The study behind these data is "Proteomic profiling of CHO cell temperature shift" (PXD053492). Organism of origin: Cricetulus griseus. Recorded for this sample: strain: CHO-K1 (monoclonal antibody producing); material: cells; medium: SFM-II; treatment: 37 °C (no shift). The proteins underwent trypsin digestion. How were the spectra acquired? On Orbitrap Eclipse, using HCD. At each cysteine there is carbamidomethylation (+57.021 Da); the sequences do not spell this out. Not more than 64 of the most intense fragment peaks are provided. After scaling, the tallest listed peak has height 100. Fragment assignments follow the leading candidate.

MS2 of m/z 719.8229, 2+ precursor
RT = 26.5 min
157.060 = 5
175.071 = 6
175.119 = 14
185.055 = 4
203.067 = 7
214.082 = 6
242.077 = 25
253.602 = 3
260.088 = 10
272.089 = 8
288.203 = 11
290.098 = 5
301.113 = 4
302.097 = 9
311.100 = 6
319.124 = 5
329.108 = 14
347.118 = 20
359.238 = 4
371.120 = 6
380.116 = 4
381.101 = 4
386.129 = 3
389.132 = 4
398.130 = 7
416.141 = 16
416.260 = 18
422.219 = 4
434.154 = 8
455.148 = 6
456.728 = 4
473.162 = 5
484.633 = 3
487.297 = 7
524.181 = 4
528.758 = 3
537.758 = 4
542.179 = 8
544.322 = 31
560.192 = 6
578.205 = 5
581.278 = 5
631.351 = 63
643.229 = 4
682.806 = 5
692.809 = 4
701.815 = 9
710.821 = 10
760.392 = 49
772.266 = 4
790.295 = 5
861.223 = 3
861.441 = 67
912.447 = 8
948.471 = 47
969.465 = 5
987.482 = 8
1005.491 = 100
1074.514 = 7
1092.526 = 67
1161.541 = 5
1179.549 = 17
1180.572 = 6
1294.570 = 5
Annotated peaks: 175.119: y1 +R, 288.203: y2 +I, 359.238: y3 +A, 416.260: y4 +G, 487.297: y5 +A, 544.322: y6 +G, 631.351: y7 +S, 760.392: y8 +E, 861.441: y9 +T, 948.471: y10 +S, 1005.491: y11 +G, 1092.526: y12 +S, 1179.549: y13 +S, 1294.570: y14 +D, 260.088: b3 +GSD, 347.118: b4 +S, 434.154: b5 +S, 578.205: b7 +GS, 422.219: y9-H2O++, 987.482: y11-H2O, 1074.514: y12-H2O, 537.758: y12-H2O++, 1161.541: y13-H2O, 581.278: y13-H2O++, 682.806: y15-NH3++, 242.077: b3-H2O, 329.108: b4-H2O, 416.141: b5-H2O, 473.162: b6-H2O, 560.192: b7-H2O, 319.124: a4, 710.821: parent-H2O++, 157.060: internal SS-H2O, 175.071: internal SS, 185.055: internal SD-H2O, 203.067: internal SD, 272.089: internal SDS-H2O, 290.098: internal SDS
Sequence: GSDSSGSTESGAGAIR (prob. 0.99)
Chemical formula: C54H91N19O27
Precursor error: -1.3 ppm
Explained intensity: 84%
Backbone bonds with an ion: 14 of 15
Source protein: ATPase inhibitor, mitochondrial (Atp5if1, G3H1Z3)
Protein positions: 26-41
Protein's organism: Cricetulus griseus
Precursor neutral mass: 1437.631 Da